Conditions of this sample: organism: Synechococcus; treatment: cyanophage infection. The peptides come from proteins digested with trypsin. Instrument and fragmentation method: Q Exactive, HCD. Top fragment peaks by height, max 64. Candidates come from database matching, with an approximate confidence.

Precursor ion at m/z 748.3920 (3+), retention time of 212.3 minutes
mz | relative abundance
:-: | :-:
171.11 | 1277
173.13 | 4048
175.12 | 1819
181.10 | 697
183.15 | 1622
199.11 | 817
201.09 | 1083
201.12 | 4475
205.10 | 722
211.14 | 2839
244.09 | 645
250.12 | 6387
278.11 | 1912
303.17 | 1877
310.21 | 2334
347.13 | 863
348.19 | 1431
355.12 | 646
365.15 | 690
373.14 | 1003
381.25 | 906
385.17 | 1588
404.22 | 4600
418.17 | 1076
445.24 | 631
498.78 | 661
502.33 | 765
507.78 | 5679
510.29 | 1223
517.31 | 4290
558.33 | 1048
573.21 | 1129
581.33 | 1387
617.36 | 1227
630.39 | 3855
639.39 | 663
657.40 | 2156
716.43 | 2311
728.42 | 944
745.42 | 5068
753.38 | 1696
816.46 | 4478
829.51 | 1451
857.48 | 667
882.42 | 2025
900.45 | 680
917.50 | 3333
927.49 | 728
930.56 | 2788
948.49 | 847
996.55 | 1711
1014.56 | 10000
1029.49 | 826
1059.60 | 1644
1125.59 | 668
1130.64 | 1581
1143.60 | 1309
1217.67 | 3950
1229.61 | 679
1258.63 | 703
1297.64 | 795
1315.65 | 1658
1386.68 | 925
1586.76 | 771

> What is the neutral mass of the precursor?
2242.154 Da, calculated as (m/z − 1.00728) × 3.

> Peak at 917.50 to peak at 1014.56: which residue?
The match is proline (P): gap 97.06, residue mass 97.05.

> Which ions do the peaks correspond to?
171.11 is int PT-CO; 175.12 is y1; 181.10 is int PT-H2O; 183.15 is int PI-CO; 199.11 is int PT; 211.14 is int PI; 303.17 is y2; 310.21 is int PIV; 385.17 is int PTAD; 404.22 is y3; 498.78 is y9-H2O++; 507.78 is y9++; 517.31 is y4; 630.39 is y5; 745.42 is y6; 816.46 is y7; 917.50 is y8; 996.55 is y9-H2O; 1014.56 is y9; 1125.59 is y10-H2O; 1143.60 is y10; 1229.61 is b12; 1258.63 is y11

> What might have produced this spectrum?
ALFPIVDAASDEPTADLLTQR, very strong, 99%

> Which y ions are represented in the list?
y1, y2, y3, y4, y5, y6, y7, y8, y9, y10 and y11.

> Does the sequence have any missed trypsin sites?
Missed cleavages: none.